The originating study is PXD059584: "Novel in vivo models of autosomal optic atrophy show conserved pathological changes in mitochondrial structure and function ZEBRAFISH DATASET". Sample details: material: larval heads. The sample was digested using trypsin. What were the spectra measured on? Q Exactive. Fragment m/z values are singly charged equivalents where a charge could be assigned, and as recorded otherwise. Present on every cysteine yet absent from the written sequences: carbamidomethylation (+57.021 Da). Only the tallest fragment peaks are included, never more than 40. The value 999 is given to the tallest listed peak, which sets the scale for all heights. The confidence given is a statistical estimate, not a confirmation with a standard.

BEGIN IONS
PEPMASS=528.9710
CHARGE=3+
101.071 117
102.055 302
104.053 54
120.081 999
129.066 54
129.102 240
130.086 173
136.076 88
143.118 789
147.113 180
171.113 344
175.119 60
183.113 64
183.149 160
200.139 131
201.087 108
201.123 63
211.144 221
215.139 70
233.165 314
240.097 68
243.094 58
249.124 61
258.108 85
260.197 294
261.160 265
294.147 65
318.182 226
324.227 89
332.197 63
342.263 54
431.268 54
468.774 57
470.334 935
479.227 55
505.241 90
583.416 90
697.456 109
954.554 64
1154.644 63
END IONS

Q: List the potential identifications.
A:
1. AVFLAEQENIPILK, 99%

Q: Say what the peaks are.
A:
147.113 → y1
260.197 → y2
470.334 → y4
583.416 → y5
697.456 → y6
954.554 → y8
1154.644 → y10
171.113 → b2
318.182 → b3
431.268 → b4
129.102 → y1-H2O
130.086 → y1-NH3
468.774 → y8-H2O^2+
143.118 → a2
183.149 → int. IP-CO
201.087 → int. AE
211.144 → int. IP
233.165 → int. FL-CO
240.097 → int. EQ-H2O
258.108 → int. EQ
261.160 → int. FL
324.227 → int. IPI
332.197 → int. FLA
101.071 → Q immonium
102.055 → E immonium
120.081 → F immonium

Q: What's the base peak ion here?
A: What appears at m/z 120.081 is F immonium, namely the immonium ion of phenylalanine.

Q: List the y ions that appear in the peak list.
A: y1, y2, y4, y5, y6, y8 and y10.

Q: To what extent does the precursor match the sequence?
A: The calculated m/z is 528.9714, so the error is -0.7 ppm.

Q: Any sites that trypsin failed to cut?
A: Zero missed sites.